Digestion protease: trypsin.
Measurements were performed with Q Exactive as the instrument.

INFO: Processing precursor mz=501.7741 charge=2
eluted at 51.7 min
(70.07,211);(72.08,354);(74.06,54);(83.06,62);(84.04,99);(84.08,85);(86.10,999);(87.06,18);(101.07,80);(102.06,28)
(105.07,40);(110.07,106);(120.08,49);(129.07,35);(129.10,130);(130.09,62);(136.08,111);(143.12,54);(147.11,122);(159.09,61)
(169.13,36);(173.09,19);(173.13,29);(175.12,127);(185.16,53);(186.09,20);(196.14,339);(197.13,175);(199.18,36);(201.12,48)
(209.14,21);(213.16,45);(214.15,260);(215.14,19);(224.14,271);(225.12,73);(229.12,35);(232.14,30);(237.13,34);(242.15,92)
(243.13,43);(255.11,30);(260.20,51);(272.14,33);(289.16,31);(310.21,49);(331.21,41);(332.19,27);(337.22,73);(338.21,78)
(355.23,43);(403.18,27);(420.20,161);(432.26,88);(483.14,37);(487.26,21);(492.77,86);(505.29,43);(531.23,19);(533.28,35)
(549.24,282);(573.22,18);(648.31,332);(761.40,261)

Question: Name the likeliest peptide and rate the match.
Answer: {"QLIVEMNR": "high"}

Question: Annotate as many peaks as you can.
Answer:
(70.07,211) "n/a";(72.08,354) "immonium V";(74.06,54) "n/a";(83.06,62) "n/a";(84.04,99) "immonium E-H2O";(84.08,85) "n/a";(86.10,999) "immonium L/I";(87.06,18) "immonium N";(101.07,80) "a1";(102.06,28) "immonium E"
(105.07,40) "n/a";(110.07,106) "n/a";(120.08,49) "n/a";(129.07,35) "n/a";(129.10,130) "n/a";(130.09,62) "n/a";(136.08,111) "n/a";(143.12,54) "n/a";(147.11,122) "n/a";(159.09,61) "n/a"
(169.13,36) "n/a";(173.09,19) "n/a";(173.13,29) "n/a";(175.12,127) "y1";(185.16,53) "int IV-CO";(186.09,20) "n/a";(196.14,339) "n/a";(197.13,175) "n/a";(199.18,36) "n/a";(201.12,48) "int VE-CO"
(209.14,21) "n/a";(213.16,45) "int IV";(214.15,260) "a2";(215.14,19) "n/a";(224.14,271) "b2-H2O";(225.12,73) "b2-NH3";(229.12,35) "int VE";(232.14,30) "n/a";(237.13,34) "n/a";(242.15,92) "b2"
(243.13,43) "n/a";(255.11,30) "n/a";(260.20,51) "n/a";(272.14,33) "y2-NH3";(289.16,31) "y2";(310.21,49) "n/a";(331.21,41) "n/a";(332.19,27) "n/a";(337.22,73) "b3-H2O";(338.21,78) "b3-NH3"
(355.23,43) "b3";(403.18,27) "y3-NH3";(420.20,161) "y3";(432.26,88) "n/a";(483.14,37) "n/a";(487.26,21) "n/a";(492.77,86) "parent-H2O(2+)";(505.29,43) "n/a";(531.23,19) "y4-H2O";(533.28,35) "n/a"
(549.24,282) "y4";(573.22,18) "n/a";(648.31,332) "y5";(761.40,261) "y6"

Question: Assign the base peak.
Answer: m/z 86.10, ion immonium L/I, the immonium ion of leucine or isoleucine.

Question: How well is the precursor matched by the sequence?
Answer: The expected m/z is 501.7737, making the error +0.8 ppm.

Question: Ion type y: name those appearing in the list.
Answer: y1, y2, y3, y4, y5 and y6.